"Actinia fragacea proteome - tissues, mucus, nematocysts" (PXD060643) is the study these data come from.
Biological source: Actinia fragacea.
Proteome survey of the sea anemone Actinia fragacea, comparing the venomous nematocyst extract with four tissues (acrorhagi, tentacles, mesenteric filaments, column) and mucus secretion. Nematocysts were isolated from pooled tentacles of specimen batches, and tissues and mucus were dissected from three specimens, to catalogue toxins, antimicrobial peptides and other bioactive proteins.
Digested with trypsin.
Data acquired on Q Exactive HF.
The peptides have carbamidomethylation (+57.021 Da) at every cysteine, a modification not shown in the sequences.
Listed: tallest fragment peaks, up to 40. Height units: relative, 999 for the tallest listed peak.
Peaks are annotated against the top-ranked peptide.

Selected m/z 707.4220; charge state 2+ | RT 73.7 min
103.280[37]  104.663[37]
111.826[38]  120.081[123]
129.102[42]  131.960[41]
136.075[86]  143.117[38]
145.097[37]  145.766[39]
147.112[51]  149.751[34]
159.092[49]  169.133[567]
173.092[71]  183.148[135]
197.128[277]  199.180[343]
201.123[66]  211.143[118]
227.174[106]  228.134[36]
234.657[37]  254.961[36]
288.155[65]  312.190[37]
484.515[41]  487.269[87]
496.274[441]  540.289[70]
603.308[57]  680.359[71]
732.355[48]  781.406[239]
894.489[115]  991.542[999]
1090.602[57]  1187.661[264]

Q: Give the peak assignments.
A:
120.08  imm(F)
129.10  y1-18
147.11  y1
169.13  internal-PV-28
183.15  internal-IP-28
197.13  internal-PV
199.18  a2
211.14  internal-IP
227.17  b2
312.19  internal-PIT
487.27  y9-18^2
496.27  y9^2
603.31  internal-PITGFS
680.36  y6
781.41  y7
894.49  y8
991.54  y9
1090.60  y10
1187.66  y11

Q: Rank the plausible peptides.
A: {"LIPVPITGFSELK": "99%"}

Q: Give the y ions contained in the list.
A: y1, y6, y7, y8, y9, y10 and y11.

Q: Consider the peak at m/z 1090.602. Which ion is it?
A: Peak at m/z 1090.602, assigned y10: the last 10 residues (VPITGFSELK), charge 1+.